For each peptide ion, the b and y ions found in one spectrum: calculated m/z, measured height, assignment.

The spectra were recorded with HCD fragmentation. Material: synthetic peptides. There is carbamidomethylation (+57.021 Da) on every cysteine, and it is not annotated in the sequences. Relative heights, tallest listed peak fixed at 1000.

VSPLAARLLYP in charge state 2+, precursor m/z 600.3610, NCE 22
mass 116.07 rel_int 352 label y1
mass 187.11 rel_int 49 label b2
mass 279.13 rel_int 414 label y2
mass 284.16 rel_int 6 label b3
mass 348.21 rel_int 3 label b7^2
mass 392.22 rel_int 6 label y3
mass 397.24 rel_int 21 label b4
mass 404.76 rel_int 27 label b8^2
mass 461.30 rel_int 114 label b9^2
mass 468.28 rel_int 36 label b5
mass 505.30 rel_int 6 label y4
mass 507.31 rel_int 1000 label y9^2
mass 539.32 rel_int 10 label b6
mass 542.83 rel_int 264 label b10^2
mass 550.83 rel_int 29 label y10^2
mass 661.40 rel_int 15 label y5
mass 695.42 rel_int 10 label b7
mass 732.44 rel_int 61 label y6
mass 803.48 rel_int 75 label y7
mass 808.50 rel_int 26 label b8
mass 916.56 rel_int 24 label y8
mass 921.59 rel_int 376 label b9
mass 1013.61 rel_int 72 label y9
mass 1084.65 rel_int 345 label b10
mass 1100.65 rel_int 5 label y10

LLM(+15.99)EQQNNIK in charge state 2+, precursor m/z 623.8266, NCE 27
mass 147.11 rel_int 338 label y1
mass 227.18 rel_int 403 label b2
mass 260.20 rel_int 187 label y2
mass 374.21 rel_int 179 label b3
mass 488.28 rel_int 239 label y4
mass 503.25 rel_int 107 label b4
mass 510.74 rel_int 1000 label y8^2
mass 567.28 rel_int 550 label y9^2
mass 616.34 rel_int 284 label y5
mass 631.31 rel_int 127 label b5
mass 744.40 rel_int 322 label y6
mass 759.37 rel_int 79 label b6
mass 873.44 rel_int 770 label y7
mass 987.46 rel_int 131 label b8
mass 1020.48 rel_int 973 label y8
mass 1100.54 rel_int 135 label b9

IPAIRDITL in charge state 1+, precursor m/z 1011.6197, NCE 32
mass 211.14 rel_int 38 label b2
mass 282.18 rel_int 162 label b3
mass 395.27 rel_int 78 label b4
mass 551.37 rel_int 242 label b5
mass 617.36 rel_int 94 label y5
mass 666.39 rel_int 349 label b6
mass 730.45 rel_int 64 label y6
mass 801.48 rel_int 104 label y7
mass 880.53 rel_int 155 label b8
mass 898.54 rel_int 1000 label y8

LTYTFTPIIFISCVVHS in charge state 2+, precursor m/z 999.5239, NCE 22
mass 215.14 rel_int 105 label b2
mass 378.20 rel_int 33 label b3
mass 479.25 rel_int 171 label b4
mass 601.28 rel_int 48 label y5
mass 626.32 rel_int 113 label b5
mass 688.31 rel_int 157 label y6
mass 727.37 rel_int 289 label b6
mass 760.40 rel_int 35 label y13^2
mass 801.39 rel_int 73 label y7
mass 892.46 rel_int 164 label y15^2
mass 947.00 rel_int 46 label b16^2
mass 948.46 rel_int 285 label y8
mass 1061.54 rel_int 118 label y9
mass 1271.68 rel_int 1000 label y11
mass 1372.73 rel_int 336 label y12
mass 1519.80 rel_int 108 label y13

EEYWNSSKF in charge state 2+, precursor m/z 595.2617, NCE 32
mass 166.09 rel_int 299 label y1
mass 259.09 rel_int 630 label b2
mass 294.18 rel_int 471 label y2
mass 381.21 rel_int 271 label y3
mass 384.69 rel_int 34 label y6^2
mass 422.16 rel_int 101 label b3
mass 466.22 rel_int 46 label y7^2
mass 468.25 rel_int 552 label y4
mass 582.29 rel_int 1000 label y5
mass 608.24 rel_int 21 label b4
mass 768.37 rel_int 652 label y6
mass 931.43 rel_int 402 label y7
mass 1060.47 rel_int 29 label y8

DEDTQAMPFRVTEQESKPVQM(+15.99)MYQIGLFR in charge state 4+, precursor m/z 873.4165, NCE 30
mass 175.12 rel_int 445 label y1
mass 245.08 rel_int 1000 label b2
mass 322.19 rel_int 168 label y2
mass 360.10 rel_int 563 label b3
mass 435.27 rel_int 105 label y3
mass 461.15 rel_int 402 label b4
mass 492.29 rel_int 588 label y4
mass 605.38 rel_int 335 label y5
mass 651.82 rel_int 101 label y10^2
mass 660.25 rel_int 289 label b6
mass 733.44 rel_int 493 label y6
mass 749.88 rel_int 409 label y12^2
mass 813.93 rel_int 135 label y13^2
mass 819.42 rel_int 136 label y20^3
mass 857.44 rel_int 169 label y14^2
mass 868.44 rel_int 114 label y21^3
mass 896.50 rel_int 575 label y7
mass 900.79 rel_int 698 label y22^3
mass 944.47 rel_int 441 label y23^3
mass 968.15 rel_int 339 label y24^3
mass 985.99 rel_int 100 label y16^2
mass 1027.54 rel_int 449 label y8
mass 1044.52 rel_int 254 label y26^3
mass 1174.57 rel_int 250 label y9
mass 1302.63 rel_int 220 label y10
mass 1401.70 rel_int 127 label y11
mass 1498.75 rel_int 486 label y12

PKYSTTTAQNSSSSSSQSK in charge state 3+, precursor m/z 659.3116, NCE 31
mass 147.11 rel_int 103 label y1
mass 226.15 rel_int 278 label b2
mass 234.14 rel_int 138 label y2
mass 536.27 rel_int 283 label y5
mass 546.77 rel_int 231 label b10^2
mass 590.29 rel_int 150 label b11^2
mass 623.30 rel_int 572 label y6
mass 678.35 rel_int 151 label b6
mass 710.33 rel_int 772 label y7
mass 779.39 rel_int 151 label b7
mass 797.36 rel_int 1000 label y8
mass 850.43 rel_int 344 label b8
mass 884.40 rel_int 729 label y9
mass 978.49 rel_int 221 label b9
mass 998.44 rel_int 419 label y10

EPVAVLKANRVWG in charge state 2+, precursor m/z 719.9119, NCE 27
mass 227.10 rel_int 104 label b2
mass 262.12 rel_int 131 label y2
mass 326.17 rel_int 90 label b3
mass 397.21 rel_int 278 label b4
mass 472.28 rel_int 39 label y8^2
mass 496.28 rel_int 359 label b5
mass 517.29 rel_int 79 label y4
mass 521.81 rel_int 61 label y9^2
mass 539.82 rel_int 90 label b10^2
mass 557.33 rel_int 348 label y10^2
mass 589.36 rel_int 270 label b11^2
mass 606.86 rel_int 183 label y11^2
mass 609.36 rel_int 153 label b6
mass 631.33 rel_int 197 label y5
mass 655.39 rel_int 660 label y12^2
mass 682.40 rel_int 233 label b12^2
mass 702.37 rel_int 942 label y6
mass 737.46 rel_int 42 label b7
mass 808.49 rel_int 71 label b8
mass 830.46 rel_int 759 label y7
mass 943.55 rel_int 1000 label y8
mass 1042.62 rel_int 390 label y9
mass 1078.64 rel_int 38 label b10
mass 1113.65 rel_int 370 label y10
mass 1177.71 rel_int 50 label b11
mass 1212.72 rel_int 100 label y11

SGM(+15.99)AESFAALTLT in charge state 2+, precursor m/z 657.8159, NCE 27
mass 120.07 rel_int 205 label y1
mass 233.15 rel_int 666 label y2
mass 292.10 rel_int 345 label b3
mass 492.18 rel_int 511 label b5
mass 579.21 rel_int 220 label b6
mass 797.31 rel_int 688 label b8
mass 868.35 rel_int 1000 label b9
mass 981.43 rel_int 216 label b10
mass 1082.48 rel_int 286 label b11